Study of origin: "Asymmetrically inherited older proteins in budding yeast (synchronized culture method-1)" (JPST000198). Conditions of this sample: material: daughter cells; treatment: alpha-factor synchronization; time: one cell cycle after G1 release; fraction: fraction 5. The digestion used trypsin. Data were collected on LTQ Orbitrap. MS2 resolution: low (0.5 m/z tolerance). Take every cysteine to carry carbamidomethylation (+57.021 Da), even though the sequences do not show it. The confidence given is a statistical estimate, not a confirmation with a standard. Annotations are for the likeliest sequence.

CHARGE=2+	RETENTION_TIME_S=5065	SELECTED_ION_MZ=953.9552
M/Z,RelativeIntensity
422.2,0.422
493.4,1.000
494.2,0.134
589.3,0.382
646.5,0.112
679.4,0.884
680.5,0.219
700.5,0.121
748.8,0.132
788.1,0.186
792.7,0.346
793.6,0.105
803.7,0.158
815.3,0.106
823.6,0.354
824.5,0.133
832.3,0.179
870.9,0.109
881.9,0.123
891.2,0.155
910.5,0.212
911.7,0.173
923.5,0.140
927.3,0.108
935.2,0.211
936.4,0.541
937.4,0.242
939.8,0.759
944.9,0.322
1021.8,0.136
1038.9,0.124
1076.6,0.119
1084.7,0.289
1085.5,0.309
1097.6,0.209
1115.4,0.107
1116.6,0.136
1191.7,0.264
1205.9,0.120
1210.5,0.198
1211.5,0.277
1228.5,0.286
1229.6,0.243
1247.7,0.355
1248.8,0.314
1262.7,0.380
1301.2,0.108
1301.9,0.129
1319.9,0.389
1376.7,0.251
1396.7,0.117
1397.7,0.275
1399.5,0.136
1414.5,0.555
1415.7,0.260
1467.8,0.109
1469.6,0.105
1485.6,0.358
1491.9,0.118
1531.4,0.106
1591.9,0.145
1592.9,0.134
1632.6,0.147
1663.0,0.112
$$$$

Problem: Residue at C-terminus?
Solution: Lysine [K].

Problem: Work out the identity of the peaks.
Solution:
422.2	y3
493.4	y4
494.2	y4+i
679.4	y5
680.5	y5+i
792.7	y6
793.6	y6+i
823.6	b7
824.5	b7+i
944.9	p-H2O²⁺
1084.7	y8
1097.6	b9-H2O
1115.4	b9
1210.5	b10-H2O
1211.5	b10-NH3
1228.5	b10
1229.6	b10+i
1247.7	y9
1248.8	y9+i
1376.7	y10
1396.7	b11-H2O
1397.7	b11-NH3
1414.5	b11
1415.7	b11+i
1467.8	b12-H2O
1485.6	b12
1591.9	y12
1592.9	y12+i
1663.0	y13

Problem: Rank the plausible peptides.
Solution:
1. MIATNEYEYLWAFQK (confidence 0.99)

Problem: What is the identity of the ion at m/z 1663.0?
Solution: m/z 1663.0 is labelled y13, which refers to the last 13 residues (ATNEYEYLWAFQK), charge 1+.

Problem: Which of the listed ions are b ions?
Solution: b7, b9, b10, b11 and b12.